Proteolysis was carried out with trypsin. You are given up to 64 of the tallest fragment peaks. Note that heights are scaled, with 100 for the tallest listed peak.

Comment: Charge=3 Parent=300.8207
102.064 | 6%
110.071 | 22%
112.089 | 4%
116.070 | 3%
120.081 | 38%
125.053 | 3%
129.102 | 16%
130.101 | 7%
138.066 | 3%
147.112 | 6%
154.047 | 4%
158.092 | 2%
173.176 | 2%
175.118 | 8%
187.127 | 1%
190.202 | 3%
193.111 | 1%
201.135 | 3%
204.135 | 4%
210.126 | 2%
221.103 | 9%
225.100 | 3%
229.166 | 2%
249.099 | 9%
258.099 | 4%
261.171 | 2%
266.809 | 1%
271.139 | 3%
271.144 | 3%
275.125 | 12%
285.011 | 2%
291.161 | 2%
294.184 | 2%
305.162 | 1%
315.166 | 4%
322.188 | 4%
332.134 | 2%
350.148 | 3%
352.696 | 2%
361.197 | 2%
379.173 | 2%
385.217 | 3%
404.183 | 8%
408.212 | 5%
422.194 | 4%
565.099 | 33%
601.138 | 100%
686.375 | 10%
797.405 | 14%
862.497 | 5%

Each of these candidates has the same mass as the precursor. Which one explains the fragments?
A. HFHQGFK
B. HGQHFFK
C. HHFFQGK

C, sequence HHFFQGK. Matched b and y ions per candidate: 3 for A, 2 for B and 5 for C.

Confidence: 85%
Fragment matches: {"147.112": "y1", "204.135": "y2", "275.125": "b2", "138.066": "b2(2+)", "422.194": "b3", "129.102": "y1-18", "315.166": "y3-17", "404.183": "b3-18", "110.071": "immonium H", "120.081": "immonium F"}